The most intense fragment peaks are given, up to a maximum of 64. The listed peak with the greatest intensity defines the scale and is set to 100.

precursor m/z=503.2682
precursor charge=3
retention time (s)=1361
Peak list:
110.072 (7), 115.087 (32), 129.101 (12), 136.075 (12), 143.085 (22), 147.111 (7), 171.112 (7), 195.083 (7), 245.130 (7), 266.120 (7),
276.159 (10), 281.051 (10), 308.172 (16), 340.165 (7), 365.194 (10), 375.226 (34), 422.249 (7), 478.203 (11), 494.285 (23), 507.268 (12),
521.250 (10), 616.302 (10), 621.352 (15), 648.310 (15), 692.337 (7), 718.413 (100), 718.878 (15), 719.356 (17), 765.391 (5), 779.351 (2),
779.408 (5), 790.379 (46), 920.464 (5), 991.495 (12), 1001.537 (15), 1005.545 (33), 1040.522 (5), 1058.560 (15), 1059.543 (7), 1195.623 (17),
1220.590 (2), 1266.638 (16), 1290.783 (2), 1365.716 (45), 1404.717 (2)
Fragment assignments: 147.111 (y1), 276.159 (y2), 375.226 (y3), 621.352 (y5), 718.413 (y6), 1001.537 (y9), 1058.560 (y10), 1195.623 (y11), 1266.638 (y12), 1365.716 (y13), 718.878 (y14 2+), 507.268 (b6), 790.379 (b9), 129.101 (y1-H2O), 1040.522 (y10-H2O), 245.130 (b6-H2O 2+), 115.087 (a2), 171.112 (AV internal), 308.172 (VAH internal), 365.194 (VAHG internal), 110.072 (imm H)
Match: AAVAHGPGEPFVVEK
ID confidence: 0.99
Competing matches: none close
Mods: none
Molecular formula: C69H106N18O20
Theoretical neutral mass: 1506.7831 Da
Error: -0.2 ppm
Explained intensity: 65%
Cleavages seen: 11 of 14
Protein match: alcohol dehydrogenase (LOC101511406, A0A1S2XPD8)
Order not shown by the fragments: P7-E9, F11-V12

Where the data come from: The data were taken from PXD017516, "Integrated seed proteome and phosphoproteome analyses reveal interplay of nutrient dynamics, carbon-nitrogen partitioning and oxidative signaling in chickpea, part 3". organism=Cicer arietinum. Proteins were cut into peptides with trypsin. Recorded on TripleTOF 6600.